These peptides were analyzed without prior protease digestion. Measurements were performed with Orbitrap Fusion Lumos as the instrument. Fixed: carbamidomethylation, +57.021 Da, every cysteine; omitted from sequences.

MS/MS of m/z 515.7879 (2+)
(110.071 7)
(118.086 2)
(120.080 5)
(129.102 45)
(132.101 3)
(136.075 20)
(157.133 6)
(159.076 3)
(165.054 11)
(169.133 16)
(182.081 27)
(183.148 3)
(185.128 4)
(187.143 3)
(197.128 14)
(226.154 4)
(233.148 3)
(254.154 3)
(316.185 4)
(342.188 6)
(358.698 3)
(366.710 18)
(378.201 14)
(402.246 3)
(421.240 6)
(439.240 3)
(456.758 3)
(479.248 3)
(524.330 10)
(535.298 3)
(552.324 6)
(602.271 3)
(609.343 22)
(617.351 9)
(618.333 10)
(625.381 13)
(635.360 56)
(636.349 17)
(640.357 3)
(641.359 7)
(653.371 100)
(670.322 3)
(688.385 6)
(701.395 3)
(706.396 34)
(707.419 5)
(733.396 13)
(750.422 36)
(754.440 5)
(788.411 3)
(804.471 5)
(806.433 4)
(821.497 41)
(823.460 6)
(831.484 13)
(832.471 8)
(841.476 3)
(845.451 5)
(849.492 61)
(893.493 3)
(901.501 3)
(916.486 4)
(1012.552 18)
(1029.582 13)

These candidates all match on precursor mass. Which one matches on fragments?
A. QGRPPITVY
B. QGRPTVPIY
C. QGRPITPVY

Option C.

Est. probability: 99%
Assigned peaks: immonium Y = 136.075, int PV-CO = 169.133, y1 = 182.081, int PV = 197.128, b3 = 342.188, b7-H2O^2 = 366.710, y3 = 378.201, b4 = 439.240, y4 = 479.248, a5 = 524.330, b5-NH3 = 535.298, b5 = 552.324, a6 = 625.381, b6-H2O = 635.360, b6-NH3 = 636.349, b6 = 653.371, b7-NH3 = 733.396, b7 = 750.422, a8 = 821.497, b8-H2O = 831.484, b8-NH3 = 832.471, b8 = 849.492